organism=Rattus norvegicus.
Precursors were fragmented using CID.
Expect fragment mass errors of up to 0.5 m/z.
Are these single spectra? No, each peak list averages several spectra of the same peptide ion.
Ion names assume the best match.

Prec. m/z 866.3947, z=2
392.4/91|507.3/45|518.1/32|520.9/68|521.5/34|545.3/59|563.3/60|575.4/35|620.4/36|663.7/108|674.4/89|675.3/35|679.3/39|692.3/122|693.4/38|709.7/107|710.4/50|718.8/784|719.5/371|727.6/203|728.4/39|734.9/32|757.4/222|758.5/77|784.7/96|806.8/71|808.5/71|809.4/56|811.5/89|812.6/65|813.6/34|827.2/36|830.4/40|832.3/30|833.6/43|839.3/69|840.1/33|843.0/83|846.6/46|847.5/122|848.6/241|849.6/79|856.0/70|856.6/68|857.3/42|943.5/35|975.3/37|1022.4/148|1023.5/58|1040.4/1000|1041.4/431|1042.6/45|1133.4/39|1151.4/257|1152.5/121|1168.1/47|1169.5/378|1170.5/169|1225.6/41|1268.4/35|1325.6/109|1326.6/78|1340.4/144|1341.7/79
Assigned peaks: 1040.4 -> y10, 1041.4 -> y10 13C, 1169.5 -> y11, 757.4 -> y7, 727.6 -> y14++, 1170.5 -> y11 13C, 1022.4 -> y10-H2O, 1340.4 -> b12, 692.3 -> b6, 1325.6 -> y13, 663.7 -> y13++, 1326.6 -> y13 13C, 758.5 -> y7 13C, 520.9 -> y10++, 563.3 -> b5, 545.3 -> b5-H2O, 507.3 -> y5, 1225.6 -> b11, 693.4 -> b6 13C, 975.3 -> b9, 620.4 -> y6, 943.5 -> y9
Proposed peptide: YDQGVEPADHLDGSTK
Estimated probability: 99%
PTMs: none; Formula: C73H110N20O29; Theoretical neutral mass: 1730.7748 Da; Intensity explained: 48%; Order not shown by the fragments: Y1-D2, G4-V5, A8-D9, G13-K16